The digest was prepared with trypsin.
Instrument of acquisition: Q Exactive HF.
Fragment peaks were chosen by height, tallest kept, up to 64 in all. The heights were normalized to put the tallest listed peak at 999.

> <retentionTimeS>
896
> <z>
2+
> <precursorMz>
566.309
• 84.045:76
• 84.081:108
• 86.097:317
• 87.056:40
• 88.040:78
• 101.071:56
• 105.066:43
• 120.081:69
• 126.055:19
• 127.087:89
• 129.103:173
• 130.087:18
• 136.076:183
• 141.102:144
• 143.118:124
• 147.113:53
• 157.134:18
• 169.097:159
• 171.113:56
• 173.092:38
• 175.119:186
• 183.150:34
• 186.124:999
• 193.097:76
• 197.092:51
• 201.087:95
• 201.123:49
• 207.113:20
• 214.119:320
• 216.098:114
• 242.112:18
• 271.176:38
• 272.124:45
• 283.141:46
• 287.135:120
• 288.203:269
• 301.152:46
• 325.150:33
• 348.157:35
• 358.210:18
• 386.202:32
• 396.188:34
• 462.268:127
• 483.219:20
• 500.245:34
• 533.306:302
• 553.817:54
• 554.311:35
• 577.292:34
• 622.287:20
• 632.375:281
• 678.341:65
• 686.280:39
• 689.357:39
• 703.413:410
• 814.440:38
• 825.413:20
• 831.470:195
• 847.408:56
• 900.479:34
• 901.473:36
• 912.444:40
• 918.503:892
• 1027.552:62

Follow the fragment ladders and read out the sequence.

Since the precursor at m/z 566.309 has charge 2+, its neutral mass is 1130.603 Da.

Reading from the C-terminal end, the y series starts at water plus a proton (19.018):
y1 175.119: +156.101 = R
y2 288.203: +113.084 = L/I
y4 462.268: +174.065 = possibly A + C, or S + S
y5 533.306: +71.038 = A
y6 632.375: +99.069 = V
y7 703.413: +71.038 = A
y8 831.470: +128.057 = Q
y9 918.503: +87.033 = S
From the last y ion to the intact peptide (MH+): 213.11 = possibly G + R, or N + V

The b series is read from the N-terminus and starts from a proton (1.007):
b2 214.119: +213.112 = possibly G + R, or N + V
b3 301.152: +87.033 = S
b5 500.245: +199.093 = possibly A + Q

Sequence with mass gaps: [gap 213.112]SQAVA[gap 174.065]LR. Mass does not tell L from I, so L stands for either.

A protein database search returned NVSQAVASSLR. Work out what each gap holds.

NV accounts for the 213.112 gap (calc. 213.111).
SS accounts for the 174.065 gap (calc. 174.064).
Peptide mass: 1130.604 Da (calculated).

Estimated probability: 0.99
Labelled peaks:
Imm-Q-NH3	84.045
Imm-L/I	86.097
a1	87.056
Imm-Q	101.071
int(AV-CO)	143.118
int(AV)	171.113
y1	175.119
a2	186.124
b2-NH3	197.092
int(SL)	201.123
b2	214.119
int(SQ)	216.098
y2-NH3	271.176
b3-H2O	283.141
int(SQA)	287.135
y2	288.203
b3	301.152
y3-NH3	358.210
int(VSQA)	386.202
y4	462.268
b5-NH3	483.219
b5	500.245
y5	533.306
y6	632.375
y7	703.413
y8-NH3	814.440
y8	831.470
y9-NH3	901.473
y9	918.503